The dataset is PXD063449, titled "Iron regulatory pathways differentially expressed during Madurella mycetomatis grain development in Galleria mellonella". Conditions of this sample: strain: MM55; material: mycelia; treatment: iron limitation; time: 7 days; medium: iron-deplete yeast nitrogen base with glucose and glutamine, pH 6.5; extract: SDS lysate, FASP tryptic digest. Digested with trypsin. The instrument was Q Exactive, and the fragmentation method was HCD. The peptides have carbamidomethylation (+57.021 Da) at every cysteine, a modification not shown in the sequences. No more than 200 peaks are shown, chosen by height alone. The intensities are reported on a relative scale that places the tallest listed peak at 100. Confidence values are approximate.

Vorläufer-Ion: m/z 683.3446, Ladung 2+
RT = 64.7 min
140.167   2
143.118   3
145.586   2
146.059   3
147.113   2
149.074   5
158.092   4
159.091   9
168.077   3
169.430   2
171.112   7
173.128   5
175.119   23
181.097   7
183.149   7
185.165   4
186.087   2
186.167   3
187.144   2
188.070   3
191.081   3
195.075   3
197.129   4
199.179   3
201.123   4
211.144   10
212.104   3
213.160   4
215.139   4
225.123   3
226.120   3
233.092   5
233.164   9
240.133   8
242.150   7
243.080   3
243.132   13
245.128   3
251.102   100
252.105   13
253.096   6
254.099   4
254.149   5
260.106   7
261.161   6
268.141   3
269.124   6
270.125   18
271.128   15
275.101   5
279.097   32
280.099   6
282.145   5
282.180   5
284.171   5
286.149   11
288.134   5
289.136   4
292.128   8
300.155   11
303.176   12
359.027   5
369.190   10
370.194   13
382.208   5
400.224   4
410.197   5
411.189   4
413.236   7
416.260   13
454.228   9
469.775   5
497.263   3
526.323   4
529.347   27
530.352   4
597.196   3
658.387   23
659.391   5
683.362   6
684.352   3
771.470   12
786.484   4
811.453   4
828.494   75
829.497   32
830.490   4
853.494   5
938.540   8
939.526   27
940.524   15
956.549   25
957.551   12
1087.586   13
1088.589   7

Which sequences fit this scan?
- DYMQGLELIQR (99%)

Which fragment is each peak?
251.102 (a2), 828.494 (y7), 829.497 (y7 M+1), 279.097 (b2), 529.347 (y4), 939.526 (y8-NH3), 956.549 (y8), 658.387 (y5), 175.119 (y1), 940.524 (y8-NH3 M+1), 243.132 (int. LE), 252.105 (a2 M+1), 416.260 (y3), 1087.586 (y9), 303.176 (y2), 957.551 (y8 M+1), 771.470 (y6), 300.155 (int. GLE), 286.149 (y2-NH3), 938.540 (y8-H2O), 242.150 (int. IQ), 413.236 (int. GLEL), 1088.589 (y9 M+1), 260.106 (int. MQ), 171.112 (int. GL), 280.099 (b2 M+1), 282.145 (int. GLE-H2O), 469.775 (y8-H2O 2+), 659.391 (y5 M+1), 158.092 (y1-NH3), 530.352 (y4 M+1), 215.139 (int. LE-CO), 811.453 (y7-NH3), 225.123 (int. LE-H2O), 143.118 (int. GL-CO), 186.087 (int. QG)

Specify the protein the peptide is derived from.
Chitin synthase regulatory factor 4 (MMYC01_208620, A0A175VU29), residues 275 to 285.

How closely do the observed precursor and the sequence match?
The m/z should be 683.3452 in theory, so the error is -0.9 ppm.